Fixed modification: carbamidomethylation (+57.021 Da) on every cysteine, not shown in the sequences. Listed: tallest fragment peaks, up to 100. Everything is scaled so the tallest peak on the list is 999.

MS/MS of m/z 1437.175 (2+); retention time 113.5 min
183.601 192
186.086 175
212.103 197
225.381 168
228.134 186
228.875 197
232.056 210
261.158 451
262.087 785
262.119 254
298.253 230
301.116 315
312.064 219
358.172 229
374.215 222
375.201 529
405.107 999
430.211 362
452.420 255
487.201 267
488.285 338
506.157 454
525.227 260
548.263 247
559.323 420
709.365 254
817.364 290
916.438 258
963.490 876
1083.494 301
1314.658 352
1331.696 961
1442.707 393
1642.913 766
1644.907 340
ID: TCEDFLAVDESFQPTAVGFAEALNNK [fairly high]
PTMs: only the fixed ones
Chemical formula: C126H189N31O44S
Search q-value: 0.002
Measured neutral mass: 2872.335 Da
Order not shown by the fragments: T1-C2, E3-D4, F5-Q13, P14-V17, G18-E21, N25-K26
Fragment matches:
228.134: internal-LN
261.158: y2
262.087: b2
358.172: y3-NH3
375.201: y3
405.107: internal-CED
488.285: y4
506.157: b4
559.323: y5
963.490: y9
1314.658: y13-NH3
1331.696: y13

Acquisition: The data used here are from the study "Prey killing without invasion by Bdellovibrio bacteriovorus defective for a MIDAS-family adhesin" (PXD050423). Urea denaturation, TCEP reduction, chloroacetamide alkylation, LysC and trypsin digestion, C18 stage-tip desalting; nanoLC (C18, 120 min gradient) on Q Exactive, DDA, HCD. The sample: organism: Escherichia coli prey with Bdellovibrio bacteriovorus predator; strain: B. bacteriovorus HD100 Δbd0875 on E. coli S17-1; material: empty bdelloplasts enriched by Percoll gradient; genotype: predator deletion of bd0875 (MIDAS adhesin). Digestion enzyme: trypsin. Spectra were acquired by HCD fragmentation; the instrument was Q Exactive.